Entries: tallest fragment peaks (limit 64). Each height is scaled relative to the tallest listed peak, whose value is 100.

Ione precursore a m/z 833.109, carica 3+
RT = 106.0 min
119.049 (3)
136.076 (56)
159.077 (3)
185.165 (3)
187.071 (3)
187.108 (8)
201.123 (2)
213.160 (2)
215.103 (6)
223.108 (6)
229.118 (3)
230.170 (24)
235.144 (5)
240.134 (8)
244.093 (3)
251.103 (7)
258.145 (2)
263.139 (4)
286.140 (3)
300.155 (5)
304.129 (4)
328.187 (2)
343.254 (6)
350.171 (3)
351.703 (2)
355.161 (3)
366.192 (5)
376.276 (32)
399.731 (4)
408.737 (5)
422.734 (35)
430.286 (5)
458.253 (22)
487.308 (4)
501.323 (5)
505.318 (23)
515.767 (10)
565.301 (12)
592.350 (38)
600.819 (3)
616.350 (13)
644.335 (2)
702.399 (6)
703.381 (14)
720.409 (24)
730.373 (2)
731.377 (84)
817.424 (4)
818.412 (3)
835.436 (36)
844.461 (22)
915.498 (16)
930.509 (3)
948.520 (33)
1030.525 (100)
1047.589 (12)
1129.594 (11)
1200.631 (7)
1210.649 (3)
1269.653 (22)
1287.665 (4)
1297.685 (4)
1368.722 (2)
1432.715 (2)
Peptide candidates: {"(tmt)-LSADDIADVASYVLDQSEK(tmt)": "99%"}
Intensity explained: 86%
Bonds covered: 18 of 18
Order taken from the database: none
Annotation: imm Y = 136.08; int. SA = 159.08; int. VL-CO = 185.17; int. AD = 187.07; int. DV-CO = 187.11; int. DI-CO = 201.12; int. VL = 213.16; int. DV = 215.10; int. SY-CO = 223.11; int. DI = 229.12; intact tag = 230.17; int. YV-CO = 235.14; int. VAS-H2O = 240.13; int. DQ = 244.09; int. SY = 251.10; int. VAS = 258.15; int. YV = 263.14; int. ADV = 286.14; int. DIA = 300.16; int. VLD = 328.19; b1 = 343.25; int. SYV = 350.17; y4-H2O++ = 351.70; y1 = 376.28; b2 = 430.29; y2-H2O = 487.31; b3 = 501.32; y2 = 505.32; y3 = 592.35; b4 = 616.35; y4-H2O = 702.40; y4-NH3 = 703.38; y4 = 720.41; b5 = 731.38; y5-H2O = 817.42; y5-NH3 = 818.41; y5 = 835.44; b6 = 844.46; b7 = 915.50; y6-H2O = 930.51; y6 = 948.52; b8 = 1030.53; y7 = 1047.59; b9 = 1129.59; b10 = 1200.63; y8 = 1210.65; b11-H2O = 1269.65; b11 = 1287.67; y9 = 1297.69; y10 = 1368.72; b12-H2O = 1432.72

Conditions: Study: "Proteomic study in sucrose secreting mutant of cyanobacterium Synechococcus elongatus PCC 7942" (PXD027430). The material is from Synechococcus elongatus PCC 7942 = FACHB-805. Sample details: strain: PCC 7942. The proteins were cleaved with trypsin. The instrument was Q Exactive HF.